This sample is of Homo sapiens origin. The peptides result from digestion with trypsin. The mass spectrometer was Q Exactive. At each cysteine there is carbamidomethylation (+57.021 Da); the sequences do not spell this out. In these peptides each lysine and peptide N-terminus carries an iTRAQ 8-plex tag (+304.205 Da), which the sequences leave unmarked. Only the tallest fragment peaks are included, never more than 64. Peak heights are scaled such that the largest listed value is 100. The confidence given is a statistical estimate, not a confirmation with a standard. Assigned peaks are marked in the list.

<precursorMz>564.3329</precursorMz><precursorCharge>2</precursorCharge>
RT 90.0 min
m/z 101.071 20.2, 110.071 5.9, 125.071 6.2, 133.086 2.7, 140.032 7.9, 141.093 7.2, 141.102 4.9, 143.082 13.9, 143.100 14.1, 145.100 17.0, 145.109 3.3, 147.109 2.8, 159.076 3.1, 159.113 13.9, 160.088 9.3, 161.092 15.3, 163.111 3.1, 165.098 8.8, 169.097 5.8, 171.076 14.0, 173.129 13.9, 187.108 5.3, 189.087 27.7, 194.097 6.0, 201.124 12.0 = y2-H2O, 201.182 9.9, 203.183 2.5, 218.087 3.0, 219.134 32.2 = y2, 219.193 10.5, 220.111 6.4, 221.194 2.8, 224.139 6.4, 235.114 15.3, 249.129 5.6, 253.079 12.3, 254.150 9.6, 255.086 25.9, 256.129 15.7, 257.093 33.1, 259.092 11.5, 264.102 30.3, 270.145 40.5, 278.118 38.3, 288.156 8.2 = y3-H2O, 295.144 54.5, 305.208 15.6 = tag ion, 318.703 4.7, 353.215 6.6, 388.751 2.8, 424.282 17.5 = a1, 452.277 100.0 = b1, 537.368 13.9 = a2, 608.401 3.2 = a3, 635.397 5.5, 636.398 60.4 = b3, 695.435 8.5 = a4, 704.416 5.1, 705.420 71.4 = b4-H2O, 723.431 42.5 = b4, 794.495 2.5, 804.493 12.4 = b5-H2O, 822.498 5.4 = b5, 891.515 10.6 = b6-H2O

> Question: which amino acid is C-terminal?
Valine [V].

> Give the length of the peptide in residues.
8 amino acid residues.

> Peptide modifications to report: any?
No, none.

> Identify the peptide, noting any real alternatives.
FLASVSTV (confidence 98%)

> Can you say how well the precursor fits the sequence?
The deviation from the calculated m/z of 564.3343 is -2.5 ppm.

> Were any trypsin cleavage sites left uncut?
Missed cleavages: none.